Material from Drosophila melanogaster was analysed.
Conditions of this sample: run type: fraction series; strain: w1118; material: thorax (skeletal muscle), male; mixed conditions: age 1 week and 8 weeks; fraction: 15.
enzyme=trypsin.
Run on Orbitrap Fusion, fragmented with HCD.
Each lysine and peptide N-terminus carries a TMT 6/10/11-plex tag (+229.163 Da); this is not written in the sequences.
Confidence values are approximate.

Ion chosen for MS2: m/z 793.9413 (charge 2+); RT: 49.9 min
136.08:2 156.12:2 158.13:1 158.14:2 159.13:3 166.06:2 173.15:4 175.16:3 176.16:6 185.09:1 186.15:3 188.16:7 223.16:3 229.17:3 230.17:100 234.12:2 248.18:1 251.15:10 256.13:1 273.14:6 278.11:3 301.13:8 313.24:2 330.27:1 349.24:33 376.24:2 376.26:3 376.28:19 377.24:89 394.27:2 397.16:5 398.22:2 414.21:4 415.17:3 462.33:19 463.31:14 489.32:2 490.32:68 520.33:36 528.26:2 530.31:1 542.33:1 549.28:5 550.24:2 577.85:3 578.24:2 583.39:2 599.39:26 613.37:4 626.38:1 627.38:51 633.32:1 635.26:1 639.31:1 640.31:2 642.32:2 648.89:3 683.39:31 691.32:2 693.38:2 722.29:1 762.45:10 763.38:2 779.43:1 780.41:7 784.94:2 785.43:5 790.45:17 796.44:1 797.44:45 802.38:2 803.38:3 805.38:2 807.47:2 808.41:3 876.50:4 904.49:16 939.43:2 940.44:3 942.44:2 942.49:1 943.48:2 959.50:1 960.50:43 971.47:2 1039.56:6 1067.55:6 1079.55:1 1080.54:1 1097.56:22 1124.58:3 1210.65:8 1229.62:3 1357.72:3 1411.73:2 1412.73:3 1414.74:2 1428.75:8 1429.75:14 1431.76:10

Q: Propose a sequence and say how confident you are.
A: {"FLHYNYGSK": "99%"}

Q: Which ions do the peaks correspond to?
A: 376.28 y1 | 463.31 y2 | 520.33 y3 | 683.39 y4 | 797.44 y5 | 960.50 y6 | 1097.56 y7 | 549.28 y7^2 | 1210.65 y8 | 377.24 b1 | 490.32 b2 | 627.38 b3 | 790.45 b4 | 904.49 b5 | 1067.55 b6 | 1124.58 b7 | 779.43 y5-18 | 780.41 y5-17 | 942.49 y6-18 | 943.48 y6-17 | 1079.55 y7-18 | 1080.54 y7-17 | 349.24 a1 | 462.33 a2 | 599.39 a3 | 762.45 a4 | 876.50 a5 | 1039.56 a6 | 784.94 parent-18^2 | 785.43 parent-17^2 | 223.16 LH-28 internal | 251.15 LH internal | 273.14 HY-28 internal | 278.11 YN internal | 301.13 HY internal | 414.21 LHY internal | 415.17 HYN internal | 528.26 LHYN internal | 578.24 HYNY internal | 136.08 immonium Y | 230.17 tag ion

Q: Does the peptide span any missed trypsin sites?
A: Missed cleavages: none.

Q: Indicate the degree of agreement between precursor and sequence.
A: Using the theoretical m/z of 793.9402, one obtains an error of +1.4 ppm.

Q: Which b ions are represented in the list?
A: b1, b2, b3, b4, b5, b6 and b7.

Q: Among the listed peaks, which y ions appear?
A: y1, y2, y3, y4, y5, y6, y7 and y8.